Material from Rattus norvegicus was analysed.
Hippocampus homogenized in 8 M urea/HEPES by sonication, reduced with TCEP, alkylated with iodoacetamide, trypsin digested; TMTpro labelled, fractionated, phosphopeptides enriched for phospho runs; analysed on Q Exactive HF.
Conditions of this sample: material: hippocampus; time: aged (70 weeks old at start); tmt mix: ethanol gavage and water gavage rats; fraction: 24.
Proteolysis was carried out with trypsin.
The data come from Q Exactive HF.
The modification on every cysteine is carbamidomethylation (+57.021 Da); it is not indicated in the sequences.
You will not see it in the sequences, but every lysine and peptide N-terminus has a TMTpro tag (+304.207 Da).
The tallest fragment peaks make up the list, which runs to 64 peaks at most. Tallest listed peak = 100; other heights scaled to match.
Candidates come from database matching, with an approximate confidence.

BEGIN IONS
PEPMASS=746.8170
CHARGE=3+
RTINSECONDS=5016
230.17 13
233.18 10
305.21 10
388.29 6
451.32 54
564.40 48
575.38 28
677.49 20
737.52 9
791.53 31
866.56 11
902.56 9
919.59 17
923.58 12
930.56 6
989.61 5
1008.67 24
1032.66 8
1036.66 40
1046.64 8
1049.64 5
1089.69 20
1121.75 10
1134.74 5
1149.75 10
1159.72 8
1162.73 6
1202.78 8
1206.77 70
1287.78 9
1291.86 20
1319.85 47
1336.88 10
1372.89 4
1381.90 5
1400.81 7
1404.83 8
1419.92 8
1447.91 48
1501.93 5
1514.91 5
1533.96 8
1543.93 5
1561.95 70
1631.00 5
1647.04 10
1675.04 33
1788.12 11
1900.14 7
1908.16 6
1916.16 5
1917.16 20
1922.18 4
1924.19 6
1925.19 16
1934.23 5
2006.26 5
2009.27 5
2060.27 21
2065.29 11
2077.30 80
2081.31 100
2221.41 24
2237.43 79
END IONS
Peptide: KEGLLGLQNLLK (firm)
Mods: only the fixed ones
Elemental formula: C84[13C]21H183N19[15N]6O26
Theoretical neutral mass: 2237.4293 Da
Precursor mass error: -0.0 ppm
Intensity explained: 57%
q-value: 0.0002
Order not fixed by the main ion series: none
Assignments: 1206.77 -> b(6), 1561.95 -> b(9), 451.32 -> y(1), 564.40 -> y(2), 1447.91 -> b(8), 1319.85 -> b(7), 1036.66 -> b(4), 1675.04 -> b(10), 791.53 -> y(4), 575.38 -> b(5)²⁺, 1008.67 -> a(4), 677.49 -> y(3), 1089.69 -> y(7), 1291.86 -> a(7), 919.59 -> y(5), 923.58 -> b(3), 866.56 -> b(2), 1788.12 -> b(11), 1121.75 -> a(5), 1149.75 -> b(5), 305.21 -> tag ion, 1647.04 -> a(10), 902.56 -> y(5)-NH3, 737.52 -> b(1), 1419.92 -> a(8), 1202.78 -> y(8), 1533.96 -> a(9), 1501.93 -> y(11), 1543.93 -> b(9)-H2O, 1372.89 -> y(10)